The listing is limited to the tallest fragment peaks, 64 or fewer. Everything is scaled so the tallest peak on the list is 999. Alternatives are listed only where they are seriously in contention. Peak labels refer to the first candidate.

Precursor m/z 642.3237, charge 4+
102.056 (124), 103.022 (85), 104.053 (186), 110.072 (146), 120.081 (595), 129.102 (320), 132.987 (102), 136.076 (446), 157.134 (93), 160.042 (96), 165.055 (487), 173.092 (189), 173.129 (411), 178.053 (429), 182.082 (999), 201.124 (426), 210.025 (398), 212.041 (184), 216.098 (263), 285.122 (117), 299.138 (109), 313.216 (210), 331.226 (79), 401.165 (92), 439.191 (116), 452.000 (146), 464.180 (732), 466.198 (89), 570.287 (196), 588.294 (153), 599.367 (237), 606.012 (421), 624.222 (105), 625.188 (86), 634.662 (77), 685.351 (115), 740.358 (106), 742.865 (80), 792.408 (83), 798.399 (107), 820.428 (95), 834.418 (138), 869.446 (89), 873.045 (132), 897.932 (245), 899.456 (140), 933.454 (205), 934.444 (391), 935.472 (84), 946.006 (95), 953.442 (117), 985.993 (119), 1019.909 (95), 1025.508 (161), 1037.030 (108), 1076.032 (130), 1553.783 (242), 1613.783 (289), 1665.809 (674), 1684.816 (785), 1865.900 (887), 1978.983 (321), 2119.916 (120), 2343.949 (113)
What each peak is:
- 182.082: y1 +Y
- 953.442: y7
- 1665.809: y13
- 897.932: y14^2+ +E
- 1865.900: y15 +A
- 933.454: y15^2+
- 1978.983: y16 +I
- 1025.508: y17^2+ +A
- 1076.032: y18^2+ +T
- 201.124: b2 +LS
- 588.294: b6
- 798.399: y6-H2O
- 570.287: b6-H2O
- 173.129: a2
- 173.092: int TA
- 216.098: int NT
- 102.056: imm. E
- 104.053: imm. M
- 110.072: imm. H
- 120.081: imm. F
- 136.076: imm. Y
Best candidate: LSNTTAIAEAWARLDHKFDLMY, 0.90
Modifications: none
Formula: C116H176N30O34S
Calculated monoisotopic mass: 2565.2686 Da
Mass error: -1.1 ppm
Intensity explained: 46%
Bonds covered: 9 of 21
Order not fixed by the main ion series: L1-S2, N3-T4, A10-D15, H16-M21

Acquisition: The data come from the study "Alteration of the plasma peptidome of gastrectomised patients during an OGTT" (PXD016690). Organism of origin: Homo sapiens. No protease was added before measurement. Source instrument: Q Exactive.